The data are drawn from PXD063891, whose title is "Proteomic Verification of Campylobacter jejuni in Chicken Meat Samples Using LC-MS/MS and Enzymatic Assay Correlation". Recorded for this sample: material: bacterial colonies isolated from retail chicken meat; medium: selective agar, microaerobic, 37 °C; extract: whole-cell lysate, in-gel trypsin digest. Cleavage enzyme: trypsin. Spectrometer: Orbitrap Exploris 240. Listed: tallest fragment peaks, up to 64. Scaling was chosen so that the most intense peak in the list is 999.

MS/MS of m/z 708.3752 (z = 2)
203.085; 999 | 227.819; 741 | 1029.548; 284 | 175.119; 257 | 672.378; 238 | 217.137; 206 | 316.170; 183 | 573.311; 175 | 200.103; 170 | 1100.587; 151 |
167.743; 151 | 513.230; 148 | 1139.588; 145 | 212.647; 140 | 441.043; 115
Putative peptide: MLAAGSNVVGGVNAR [probable]
Modified residues: none; Molecular formula: C58H102N20O19S; Mass error: +0.5 ppm; Explained intensity: 41%; Bond coverage: 5 of 14; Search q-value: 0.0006; Neutral mass: 1414.736 Da; Order taken from the database: M1-A3, G5-V8, G10-A14
Peak identities: 175.119 is y1, 200.103 is internal AAG, 217.137 is a2, 316.170 is b3, 573.311 is y6, 672.378 is y7, 1029.548 is y11, 1100.587 is y12